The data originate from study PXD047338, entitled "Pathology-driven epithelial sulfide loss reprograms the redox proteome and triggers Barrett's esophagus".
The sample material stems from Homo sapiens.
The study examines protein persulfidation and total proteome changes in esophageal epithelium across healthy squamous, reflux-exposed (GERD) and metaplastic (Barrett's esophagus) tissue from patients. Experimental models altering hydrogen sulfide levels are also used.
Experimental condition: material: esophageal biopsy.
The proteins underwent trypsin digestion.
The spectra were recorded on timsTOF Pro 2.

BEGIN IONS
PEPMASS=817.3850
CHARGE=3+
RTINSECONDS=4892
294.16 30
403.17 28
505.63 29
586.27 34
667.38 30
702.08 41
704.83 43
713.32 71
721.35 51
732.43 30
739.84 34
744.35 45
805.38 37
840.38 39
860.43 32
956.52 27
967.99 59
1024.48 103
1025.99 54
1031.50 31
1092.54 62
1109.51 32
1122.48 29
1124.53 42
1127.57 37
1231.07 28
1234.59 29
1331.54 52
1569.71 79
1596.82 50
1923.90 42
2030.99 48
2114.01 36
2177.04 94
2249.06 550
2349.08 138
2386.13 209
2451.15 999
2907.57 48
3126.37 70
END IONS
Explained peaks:
| m/z | ion |
|---|---|
| 403.17 | b4 |
| 713.32 | y6 |
| 1024.48 | y17²⁺ |
| 1124.53 | y19²⁺ |
| 2349.08 | y20 |
Top hit: TTAENEFVM[+15.9949]LKKDVDAAYM[+15.9949]NK
Conf.: 90%
Next best: n/a
Molecular formula: C105H168N26O37S2 | Theoretical neutral mass: 2449.1505 Da | Error: -7.1 ppm | Source protein: Keratin, type II cytoskeletal 5 (KRT5, P13647) | Taxon: Homo sapiens | Precursor neutral mass: 2449.133 Da